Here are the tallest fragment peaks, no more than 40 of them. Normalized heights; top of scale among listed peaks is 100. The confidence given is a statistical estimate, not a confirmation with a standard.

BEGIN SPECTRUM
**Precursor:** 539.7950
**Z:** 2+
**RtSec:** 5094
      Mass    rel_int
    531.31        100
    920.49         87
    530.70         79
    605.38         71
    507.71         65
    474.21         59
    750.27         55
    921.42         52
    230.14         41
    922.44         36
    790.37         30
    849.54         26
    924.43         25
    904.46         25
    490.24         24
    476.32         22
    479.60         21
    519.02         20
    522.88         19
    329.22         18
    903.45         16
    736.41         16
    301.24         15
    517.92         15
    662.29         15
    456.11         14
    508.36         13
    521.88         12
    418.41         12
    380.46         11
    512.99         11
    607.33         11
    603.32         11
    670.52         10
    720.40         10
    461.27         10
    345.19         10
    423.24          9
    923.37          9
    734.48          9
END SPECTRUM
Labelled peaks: 530.70 prec-H2O^2+, 605.38 b3, 474.21 y4, 750.27 y6, 790.37 b5, 904.46 b6, 476.32 b2, 329.22 b1, 301.24 a1, 662.29 b4, 603.32 y5
Top hit: (tmt)-VFEGQNR
Conf.: very strong, 99%
Modified residues: a TMT 6/10/11-plex tag on the N-terminus
Error: -1.4 ppm
Bonds covered: 6 of 6
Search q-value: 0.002
Source protein: Protein ERGIC-53 (Lman1, Q62902)
Protein's organism: Rattus norvegicus
Order taken from the database: none

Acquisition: The origin of the sample is Rattus norvegicus. Recorded for this sample: strain: Han Wistar (RjHan:WI); time: 12 weeks on diet; diet: CDAA and CSAA animals mixed in one TMT plex. Enzyme used for proteolysis: trypsin. Spectra were recorded on Orbitrap Fusion Lumos using CID fragmentation. Low-resolution MS/MS; allow 0.5 m/z on fragment masses.